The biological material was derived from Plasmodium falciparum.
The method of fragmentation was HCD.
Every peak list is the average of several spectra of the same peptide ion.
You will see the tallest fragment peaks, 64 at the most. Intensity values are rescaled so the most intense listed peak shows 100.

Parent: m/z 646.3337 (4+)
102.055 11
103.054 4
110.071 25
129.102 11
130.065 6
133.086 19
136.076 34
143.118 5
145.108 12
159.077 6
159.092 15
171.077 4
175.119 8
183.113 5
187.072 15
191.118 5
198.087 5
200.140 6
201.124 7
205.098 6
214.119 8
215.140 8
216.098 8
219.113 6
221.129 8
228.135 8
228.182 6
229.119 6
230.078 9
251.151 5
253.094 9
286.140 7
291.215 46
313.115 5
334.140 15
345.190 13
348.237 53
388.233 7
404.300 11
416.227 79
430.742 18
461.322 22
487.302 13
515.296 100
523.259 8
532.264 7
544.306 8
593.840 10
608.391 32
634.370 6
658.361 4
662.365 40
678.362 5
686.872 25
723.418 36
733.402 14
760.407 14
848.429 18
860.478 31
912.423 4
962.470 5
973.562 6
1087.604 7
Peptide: [+144.1021]-AEAVFADNTFGEVNLHDFIGK[+144.1021]
Conf.: 0.99
Next best: none
PTMs: an iTRAQ 4-plex tag on the N-terminus and an iTRAQ 4-plex tag on K21; Intensity explained: 82%
Peak annotations: 515.296 = b4; 416.227 = b3; 348.237 = y2; 291.215 = y1; 662.365 = b5; 723.418 = y5; 608.391 = y4; 860.478 = y6; 110.071 = immonium H; 686.872 = y11 2+; 461.322 = y3; 848.429 = b7; 430.742 = y6 2+; 334.140 = FAD internal; 187.072 = AD internal; 733.402 = b6; 760.407 = y12 2+; 345.190 = b2; 487.302 = a4; 145.108 = whole tag; 102.055 = immonium E; 593.840 = y9 2+; 230.078 = DN internal; 253.094 = HD internal; 214.119 = VN internal; 544.306 = y8 2+; 228.135 = NL internal; 216.098 = NT internal; 1087.604 = y8; 388.233 = a3; 201.124 = EV-CO internal; 286.140 = GEV internal; 973.562 = y7; 159.077 = AD-CO internal; 200.140 = NL-CO internal; 205.098 = FG internal; 634.370 = a5; 219.113 = FA internal; 229.119 = EV internal; 678.362 = y11-NH3 2+; 962.470 = b8; 251.151 = LH internal; 198.087 = NT-H2O internal; 191.118 = FA-CO internal; 658.361 = y10 2+